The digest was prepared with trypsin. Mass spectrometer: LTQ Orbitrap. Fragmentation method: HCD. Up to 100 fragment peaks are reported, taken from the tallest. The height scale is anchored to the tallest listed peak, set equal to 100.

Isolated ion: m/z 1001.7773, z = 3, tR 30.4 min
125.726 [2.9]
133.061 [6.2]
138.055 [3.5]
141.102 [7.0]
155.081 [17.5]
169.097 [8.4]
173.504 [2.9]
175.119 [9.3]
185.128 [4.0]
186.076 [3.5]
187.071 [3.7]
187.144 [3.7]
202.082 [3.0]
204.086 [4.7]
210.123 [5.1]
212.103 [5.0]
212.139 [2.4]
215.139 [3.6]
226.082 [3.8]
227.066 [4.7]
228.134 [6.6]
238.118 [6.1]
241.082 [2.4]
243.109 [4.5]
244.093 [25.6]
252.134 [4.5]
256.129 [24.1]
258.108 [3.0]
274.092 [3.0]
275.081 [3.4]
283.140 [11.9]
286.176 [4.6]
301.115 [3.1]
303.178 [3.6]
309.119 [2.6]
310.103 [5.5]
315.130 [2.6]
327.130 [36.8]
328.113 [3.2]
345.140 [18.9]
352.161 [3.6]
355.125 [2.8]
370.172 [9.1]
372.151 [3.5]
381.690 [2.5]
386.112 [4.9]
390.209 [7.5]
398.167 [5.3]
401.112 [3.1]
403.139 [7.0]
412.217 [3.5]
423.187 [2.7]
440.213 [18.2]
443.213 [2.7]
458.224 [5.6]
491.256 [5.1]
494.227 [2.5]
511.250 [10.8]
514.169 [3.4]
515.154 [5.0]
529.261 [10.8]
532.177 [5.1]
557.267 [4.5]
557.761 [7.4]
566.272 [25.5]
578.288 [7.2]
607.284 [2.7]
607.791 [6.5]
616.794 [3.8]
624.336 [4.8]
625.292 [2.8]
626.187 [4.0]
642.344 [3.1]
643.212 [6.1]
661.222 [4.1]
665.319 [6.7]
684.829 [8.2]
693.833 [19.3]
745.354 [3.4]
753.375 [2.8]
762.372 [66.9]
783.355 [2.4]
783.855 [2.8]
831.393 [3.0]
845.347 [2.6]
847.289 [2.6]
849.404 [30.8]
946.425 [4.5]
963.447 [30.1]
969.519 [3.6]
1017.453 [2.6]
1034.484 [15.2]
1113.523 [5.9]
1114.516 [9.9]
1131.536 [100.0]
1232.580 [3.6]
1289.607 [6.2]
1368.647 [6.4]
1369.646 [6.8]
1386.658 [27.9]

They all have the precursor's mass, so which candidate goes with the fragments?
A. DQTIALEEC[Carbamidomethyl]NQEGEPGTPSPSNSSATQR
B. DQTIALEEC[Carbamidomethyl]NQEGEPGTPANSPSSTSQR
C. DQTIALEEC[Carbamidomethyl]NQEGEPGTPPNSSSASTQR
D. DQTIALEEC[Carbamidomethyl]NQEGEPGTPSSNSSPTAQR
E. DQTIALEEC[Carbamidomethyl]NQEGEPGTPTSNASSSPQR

Selected: B, DQTIALEEC[Carbamidomethyl]NQEGEPGTPANSPSSTSQR. The counts of b and y ions that match are 15 for A, 23 for B, 16 for C, 15 for D and 15 for E.

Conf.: almost certain
Peak identities: 175.119 y1+, 303.178 y2+, 390.209 y3+, 491.256 y4+, 578.288 y5+, 665.319 y6+, 762.372 y7+, 381.690 y7++, 849.404 y8+, 963.447 y9+, 1034.484 y10+, 1131.536 y11+, 566.272 y11++, 1232.580 y12+, 616.794 y12++, 1289.607 y13+, 1386.658 y14+, 693.833 y14++, 244.093 b2+, 345.140 b3+, 458.224 b4+, 529.261 b5+, 642.344 b6+, 831.393 y8-H2O+, 946.425 y9-NH3+, 1017.453 y10-NH3+, 1113.523 y11-H2O+, 1114.516 y11-NH3+, 557.267 y11-H2O++, 557.761 y11-NH3++, 607.791 y12-H2O++, 1368.647 y14-H2O+, 684.829 y14-H2O++, 226.082 b2-H2O+, 227.066 b2-NH3+, 327.130 b3-H2O+, 328.113 b3-NH3+, 440.213 b4-H2O+, 511.250 b5-H2O+, 624.336 b6-H2O+, 753.375 b7-H2O+, 141.102 internal-PA-CO, 155.081 internal-PG, 169.097 internal-PA, 185.128 internal-IA, 187.071 internal-EG, 187.144 internal-TI-CO, 202.082 internal-NS, 215.139 internal-TI, 238.118 internal-PGT-H2O, 243.109 internal-NQ, 256.129 internal-PGT, 258.108 internal-QE, 275.081 internal-C[Carbamidomethyl]N, 283.140 internal-PAN, 286.176 internal-TIA, 315.130 internal-QEG, 370.172 internal-PANS, 372.151 internal-NQE, 403.139 internal-C[Carbamidomethyl]NQ, 443.213 internal-ALEE, 532.177 internal-EC[Carbamidomethyl]NQ, 1369.646 y14-H2O+ iso1